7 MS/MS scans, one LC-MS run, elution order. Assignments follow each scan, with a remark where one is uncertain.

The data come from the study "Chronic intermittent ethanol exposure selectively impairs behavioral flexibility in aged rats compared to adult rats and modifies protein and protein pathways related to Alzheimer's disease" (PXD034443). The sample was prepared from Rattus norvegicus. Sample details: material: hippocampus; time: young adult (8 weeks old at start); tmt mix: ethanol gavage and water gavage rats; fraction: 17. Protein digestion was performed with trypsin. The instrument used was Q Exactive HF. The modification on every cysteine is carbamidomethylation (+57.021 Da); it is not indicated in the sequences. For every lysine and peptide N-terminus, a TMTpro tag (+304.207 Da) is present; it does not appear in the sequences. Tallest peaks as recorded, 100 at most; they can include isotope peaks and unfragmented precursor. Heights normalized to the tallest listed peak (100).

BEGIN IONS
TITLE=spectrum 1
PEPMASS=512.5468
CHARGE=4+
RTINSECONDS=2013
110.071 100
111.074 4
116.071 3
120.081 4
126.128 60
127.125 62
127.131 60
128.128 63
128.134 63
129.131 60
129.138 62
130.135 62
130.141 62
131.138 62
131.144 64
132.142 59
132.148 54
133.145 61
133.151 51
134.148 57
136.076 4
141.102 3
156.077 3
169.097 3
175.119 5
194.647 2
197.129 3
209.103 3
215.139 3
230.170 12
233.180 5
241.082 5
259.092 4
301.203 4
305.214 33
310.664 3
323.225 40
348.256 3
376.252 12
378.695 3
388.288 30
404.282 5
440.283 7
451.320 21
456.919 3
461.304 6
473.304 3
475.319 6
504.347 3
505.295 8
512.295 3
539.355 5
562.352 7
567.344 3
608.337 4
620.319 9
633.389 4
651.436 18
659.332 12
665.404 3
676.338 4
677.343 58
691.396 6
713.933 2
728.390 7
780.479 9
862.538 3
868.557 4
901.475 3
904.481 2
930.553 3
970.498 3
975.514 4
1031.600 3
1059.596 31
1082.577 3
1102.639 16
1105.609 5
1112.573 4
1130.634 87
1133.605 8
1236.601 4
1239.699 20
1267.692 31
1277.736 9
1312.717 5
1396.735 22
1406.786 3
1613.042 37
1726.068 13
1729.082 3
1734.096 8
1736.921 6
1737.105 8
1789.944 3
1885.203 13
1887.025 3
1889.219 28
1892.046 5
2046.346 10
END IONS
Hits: none found

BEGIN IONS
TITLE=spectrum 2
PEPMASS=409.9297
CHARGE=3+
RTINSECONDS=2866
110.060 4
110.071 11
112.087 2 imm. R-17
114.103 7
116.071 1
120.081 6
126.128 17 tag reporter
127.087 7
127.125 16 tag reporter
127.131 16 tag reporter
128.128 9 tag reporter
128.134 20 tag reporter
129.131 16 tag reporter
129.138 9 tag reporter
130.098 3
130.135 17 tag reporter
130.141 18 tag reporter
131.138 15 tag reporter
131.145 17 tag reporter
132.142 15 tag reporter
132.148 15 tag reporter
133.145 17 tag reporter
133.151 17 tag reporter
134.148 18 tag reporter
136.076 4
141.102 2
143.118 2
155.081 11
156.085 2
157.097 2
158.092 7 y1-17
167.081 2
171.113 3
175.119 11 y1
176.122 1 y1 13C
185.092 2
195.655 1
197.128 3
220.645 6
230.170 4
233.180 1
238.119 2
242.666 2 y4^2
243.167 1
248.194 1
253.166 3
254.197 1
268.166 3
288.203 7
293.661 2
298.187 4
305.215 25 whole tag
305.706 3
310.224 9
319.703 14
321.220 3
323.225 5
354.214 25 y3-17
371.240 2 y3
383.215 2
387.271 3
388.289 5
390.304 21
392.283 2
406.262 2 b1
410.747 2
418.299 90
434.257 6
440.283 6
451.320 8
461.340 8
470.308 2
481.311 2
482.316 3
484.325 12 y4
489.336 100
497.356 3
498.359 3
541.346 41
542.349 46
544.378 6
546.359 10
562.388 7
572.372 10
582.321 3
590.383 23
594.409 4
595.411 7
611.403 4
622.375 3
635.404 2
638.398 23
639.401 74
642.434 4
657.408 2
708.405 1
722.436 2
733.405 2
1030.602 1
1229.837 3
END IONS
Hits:
* TLPQIVPR (prob. 0.30)

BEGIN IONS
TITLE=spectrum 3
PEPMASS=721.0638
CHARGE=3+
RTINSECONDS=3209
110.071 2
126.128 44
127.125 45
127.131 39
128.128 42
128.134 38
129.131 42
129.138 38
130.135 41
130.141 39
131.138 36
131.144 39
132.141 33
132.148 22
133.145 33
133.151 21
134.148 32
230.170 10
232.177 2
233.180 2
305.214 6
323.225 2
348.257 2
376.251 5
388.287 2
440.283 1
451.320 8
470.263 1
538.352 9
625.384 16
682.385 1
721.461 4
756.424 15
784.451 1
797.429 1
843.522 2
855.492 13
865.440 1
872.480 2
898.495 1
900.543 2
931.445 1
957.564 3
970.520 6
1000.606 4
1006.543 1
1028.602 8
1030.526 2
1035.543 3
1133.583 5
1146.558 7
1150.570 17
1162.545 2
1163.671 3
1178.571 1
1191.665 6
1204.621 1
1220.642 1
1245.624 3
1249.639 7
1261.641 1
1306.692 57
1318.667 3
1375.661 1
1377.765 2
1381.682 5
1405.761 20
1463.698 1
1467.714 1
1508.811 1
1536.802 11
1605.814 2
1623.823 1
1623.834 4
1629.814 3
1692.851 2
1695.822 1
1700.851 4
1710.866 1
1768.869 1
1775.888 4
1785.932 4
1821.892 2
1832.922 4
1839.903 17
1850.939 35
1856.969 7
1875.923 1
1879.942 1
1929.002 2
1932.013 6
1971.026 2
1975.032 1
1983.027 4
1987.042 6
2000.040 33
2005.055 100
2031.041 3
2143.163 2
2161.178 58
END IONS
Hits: unidentified

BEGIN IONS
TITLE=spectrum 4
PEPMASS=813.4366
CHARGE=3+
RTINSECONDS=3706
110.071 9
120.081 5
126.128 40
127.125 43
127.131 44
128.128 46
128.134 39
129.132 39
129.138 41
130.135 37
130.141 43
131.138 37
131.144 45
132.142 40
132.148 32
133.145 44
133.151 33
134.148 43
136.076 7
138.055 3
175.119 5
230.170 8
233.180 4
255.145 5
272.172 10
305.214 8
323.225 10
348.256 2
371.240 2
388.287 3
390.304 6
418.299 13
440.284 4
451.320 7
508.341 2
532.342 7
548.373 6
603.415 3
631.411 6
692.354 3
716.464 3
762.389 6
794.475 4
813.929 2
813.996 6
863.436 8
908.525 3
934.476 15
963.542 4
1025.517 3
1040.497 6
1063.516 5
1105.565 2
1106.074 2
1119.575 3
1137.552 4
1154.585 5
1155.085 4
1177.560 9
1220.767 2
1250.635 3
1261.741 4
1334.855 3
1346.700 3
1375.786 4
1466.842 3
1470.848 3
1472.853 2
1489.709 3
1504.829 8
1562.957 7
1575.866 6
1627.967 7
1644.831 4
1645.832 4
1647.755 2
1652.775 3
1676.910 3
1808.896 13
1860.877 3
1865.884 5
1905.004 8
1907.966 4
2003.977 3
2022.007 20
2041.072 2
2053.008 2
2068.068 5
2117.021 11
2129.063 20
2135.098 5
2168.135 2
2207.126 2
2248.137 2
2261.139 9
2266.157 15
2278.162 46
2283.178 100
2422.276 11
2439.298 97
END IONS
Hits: unidentified

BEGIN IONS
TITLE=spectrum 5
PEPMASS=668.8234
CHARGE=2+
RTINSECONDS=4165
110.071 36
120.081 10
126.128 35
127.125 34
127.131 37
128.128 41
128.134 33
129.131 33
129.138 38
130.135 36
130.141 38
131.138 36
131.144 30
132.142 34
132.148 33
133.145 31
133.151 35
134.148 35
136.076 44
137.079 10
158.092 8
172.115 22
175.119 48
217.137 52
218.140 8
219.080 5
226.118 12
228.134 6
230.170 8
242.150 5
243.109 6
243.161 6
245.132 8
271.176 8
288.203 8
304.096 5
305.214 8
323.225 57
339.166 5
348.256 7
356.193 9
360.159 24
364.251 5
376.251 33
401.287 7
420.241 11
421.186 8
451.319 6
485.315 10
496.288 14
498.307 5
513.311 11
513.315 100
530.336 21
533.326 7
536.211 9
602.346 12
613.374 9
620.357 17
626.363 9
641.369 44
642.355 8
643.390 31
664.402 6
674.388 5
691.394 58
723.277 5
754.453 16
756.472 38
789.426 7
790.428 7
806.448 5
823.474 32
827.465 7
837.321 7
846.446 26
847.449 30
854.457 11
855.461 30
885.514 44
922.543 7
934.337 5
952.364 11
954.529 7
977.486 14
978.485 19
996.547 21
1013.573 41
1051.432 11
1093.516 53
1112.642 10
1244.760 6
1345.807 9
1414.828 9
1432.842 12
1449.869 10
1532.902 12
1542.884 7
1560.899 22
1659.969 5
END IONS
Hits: no peptide assigned
Several fragments fit a peptide of similar m/z: DLSAYVVNNADDMDR, charge 3, m/z 667.99; its peaks: 175.12 is y1, 421.19 is y3, 533.33 is b2, 536.21 is y4, 620.36 is b3, 691.39 is b4, 854.46 is b5

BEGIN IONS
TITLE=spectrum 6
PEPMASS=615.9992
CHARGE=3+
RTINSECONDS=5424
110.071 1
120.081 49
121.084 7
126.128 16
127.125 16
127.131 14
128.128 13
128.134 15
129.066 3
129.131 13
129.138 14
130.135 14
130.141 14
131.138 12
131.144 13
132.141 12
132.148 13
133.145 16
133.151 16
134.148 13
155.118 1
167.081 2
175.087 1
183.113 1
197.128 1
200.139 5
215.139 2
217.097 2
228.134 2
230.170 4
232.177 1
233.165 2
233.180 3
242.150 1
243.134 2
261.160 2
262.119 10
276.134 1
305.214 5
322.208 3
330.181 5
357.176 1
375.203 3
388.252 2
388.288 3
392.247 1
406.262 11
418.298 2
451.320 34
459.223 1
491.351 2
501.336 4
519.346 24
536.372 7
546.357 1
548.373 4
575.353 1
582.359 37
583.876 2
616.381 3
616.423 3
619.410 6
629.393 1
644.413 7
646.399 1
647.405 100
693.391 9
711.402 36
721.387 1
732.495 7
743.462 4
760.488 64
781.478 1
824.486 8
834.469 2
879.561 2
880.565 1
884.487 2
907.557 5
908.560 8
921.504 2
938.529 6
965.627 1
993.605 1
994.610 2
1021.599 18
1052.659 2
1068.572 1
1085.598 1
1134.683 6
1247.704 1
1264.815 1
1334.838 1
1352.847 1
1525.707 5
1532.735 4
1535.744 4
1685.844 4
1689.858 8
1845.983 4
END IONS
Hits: not identified

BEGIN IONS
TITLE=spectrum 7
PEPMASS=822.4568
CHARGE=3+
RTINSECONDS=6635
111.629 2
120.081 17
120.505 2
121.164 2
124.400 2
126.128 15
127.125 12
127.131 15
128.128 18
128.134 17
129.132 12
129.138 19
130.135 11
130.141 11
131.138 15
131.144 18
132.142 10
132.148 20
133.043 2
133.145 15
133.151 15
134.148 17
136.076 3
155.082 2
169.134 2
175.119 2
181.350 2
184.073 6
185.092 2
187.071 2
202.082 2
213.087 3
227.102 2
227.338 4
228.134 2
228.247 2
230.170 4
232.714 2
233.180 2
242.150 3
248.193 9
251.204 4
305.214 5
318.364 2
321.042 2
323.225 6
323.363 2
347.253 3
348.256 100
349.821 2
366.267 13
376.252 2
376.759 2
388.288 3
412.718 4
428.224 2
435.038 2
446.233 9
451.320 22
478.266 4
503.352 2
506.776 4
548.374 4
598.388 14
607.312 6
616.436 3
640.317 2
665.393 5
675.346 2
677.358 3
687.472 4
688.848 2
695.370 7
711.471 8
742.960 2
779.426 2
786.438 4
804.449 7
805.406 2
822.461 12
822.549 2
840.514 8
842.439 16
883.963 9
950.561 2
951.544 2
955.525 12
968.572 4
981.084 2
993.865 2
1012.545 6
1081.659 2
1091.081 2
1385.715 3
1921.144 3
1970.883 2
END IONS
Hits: unidentified